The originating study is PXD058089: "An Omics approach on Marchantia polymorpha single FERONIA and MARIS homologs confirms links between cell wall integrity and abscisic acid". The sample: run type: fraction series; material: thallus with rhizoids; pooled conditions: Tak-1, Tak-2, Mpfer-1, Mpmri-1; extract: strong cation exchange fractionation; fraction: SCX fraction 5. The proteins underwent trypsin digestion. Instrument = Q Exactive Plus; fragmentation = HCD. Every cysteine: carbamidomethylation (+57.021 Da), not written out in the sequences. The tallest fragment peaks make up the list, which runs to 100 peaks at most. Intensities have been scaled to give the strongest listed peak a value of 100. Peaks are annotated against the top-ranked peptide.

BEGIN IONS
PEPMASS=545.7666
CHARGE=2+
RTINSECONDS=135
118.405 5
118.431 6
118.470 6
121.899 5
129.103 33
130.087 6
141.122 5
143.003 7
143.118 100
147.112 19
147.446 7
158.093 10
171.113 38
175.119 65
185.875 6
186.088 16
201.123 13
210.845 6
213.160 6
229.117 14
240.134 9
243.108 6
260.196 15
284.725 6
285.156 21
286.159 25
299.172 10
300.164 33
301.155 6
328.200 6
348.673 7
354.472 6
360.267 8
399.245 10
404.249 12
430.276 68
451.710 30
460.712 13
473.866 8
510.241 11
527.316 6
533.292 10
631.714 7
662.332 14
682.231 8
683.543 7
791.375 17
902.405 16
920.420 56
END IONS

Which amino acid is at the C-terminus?
The residue is lysine (K).

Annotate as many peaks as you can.
a2: 143.118
y7: 920.420
b2: 171.113
y1-H2O: 129.103
y7-H2O++: 451.710
y1: 147.112
y6: 791.375
y7-H2O: 902.405
y5: 662.332
int. VE: 229.117
int. VE-CO: 201.123
y7++: 460.712
y3: 404.249
y8++: 510.241
y4: 533.292
y1-NH3: 130.087

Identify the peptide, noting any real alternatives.
* AVEEEEKEK	very strong